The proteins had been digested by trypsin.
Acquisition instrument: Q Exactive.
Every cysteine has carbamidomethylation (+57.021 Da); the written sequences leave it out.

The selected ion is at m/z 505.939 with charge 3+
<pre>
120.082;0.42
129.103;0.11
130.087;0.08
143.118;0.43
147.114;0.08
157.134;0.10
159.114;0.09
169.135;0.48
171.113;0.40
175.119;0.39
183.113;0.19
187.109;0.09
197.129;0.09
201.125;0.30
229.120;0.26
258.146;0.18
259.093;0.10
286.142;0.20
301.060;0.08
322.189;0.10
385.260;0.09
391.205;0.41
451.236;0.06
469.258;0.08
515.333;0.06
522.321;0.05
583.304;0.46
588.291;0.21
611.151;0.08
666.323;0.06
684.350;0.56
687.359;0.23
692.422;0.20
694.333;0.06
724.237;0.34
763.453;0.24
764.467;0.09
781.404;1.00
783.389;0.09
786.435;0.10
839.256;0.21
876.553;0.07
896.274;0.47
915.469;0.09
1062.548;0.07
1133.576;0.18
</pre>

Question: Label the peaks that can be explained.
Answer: y1 +R at 175.119 | y2 +F at 322.189 | y3 +E at 451.236 | y4 +H at 588.291 | y5 +V at 687.359 | y6 +V at 786.435 | y7 +E at 915.469 | y8 +F at 1062.548 | y9 +A at 1133.576 | b2 +PV at 197.129 | a2 at 169.135 | internal-SVA at 258.146 | immonium F at 120.082

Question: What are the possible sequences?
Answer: PVSVAFEVVHEFR (98%)

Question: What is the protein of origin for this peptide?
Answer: Thiol protease aleurain-like (At3g45310, Q8RWQ9), residues 272 to 284; it is shared, with other genes numbering 3.